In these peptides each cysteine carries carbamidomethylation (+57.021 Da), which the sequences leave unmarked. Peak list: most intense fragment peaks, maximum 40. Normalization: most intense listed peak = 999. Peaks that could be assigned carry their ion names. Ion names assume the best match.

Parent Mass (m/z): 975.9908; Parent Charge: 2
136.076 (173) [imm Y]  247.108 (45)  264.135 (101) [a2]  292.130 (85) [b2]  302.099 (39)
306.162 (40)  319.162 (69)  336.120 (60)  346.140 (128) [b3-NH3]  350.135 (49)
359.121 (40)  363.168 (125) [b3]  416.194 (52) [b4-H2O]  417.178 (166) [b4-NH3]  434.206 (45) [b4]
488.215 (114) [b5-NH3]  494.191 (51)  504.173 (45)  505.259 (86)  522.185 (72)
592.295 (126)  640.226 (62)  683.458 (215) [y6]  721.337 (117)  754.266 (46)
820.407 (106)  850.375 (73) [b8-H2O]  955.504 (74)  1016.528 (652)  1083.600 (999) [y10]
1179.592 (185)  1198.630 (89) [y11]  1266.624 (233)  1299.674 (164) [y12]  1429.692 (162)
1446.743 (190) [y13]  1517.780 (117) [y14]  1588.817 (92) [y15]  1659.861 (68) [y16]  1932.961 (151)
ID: QYAAAFTDPGMDARPVLK
Confidence: 90%
Monoisotopic mass: 1949.9669 Da | Error: +0.1 ppm | Explained intensity: 54% | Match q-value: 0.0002 | From protein: carbonic anhydrase (mtcA1, A0ABY3Z9C0) | Measured neutral mass: 1949.967 Da | Order not fixed by the main ion series: Q1-Y2, P9-D12, A13-K18

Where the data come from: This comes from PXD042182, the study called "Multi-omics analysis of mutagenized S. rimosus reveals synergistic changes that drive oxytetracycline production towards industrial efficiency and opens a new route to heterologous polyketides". Species sampled: Streptomyces rimosus subsp. rimosus. The proteins had been digested by trypsin. Data acquired on Q Exactive HF. Multiply charged fragments may be listed at their singly charged m/z, since the data were charge-deconvoluted.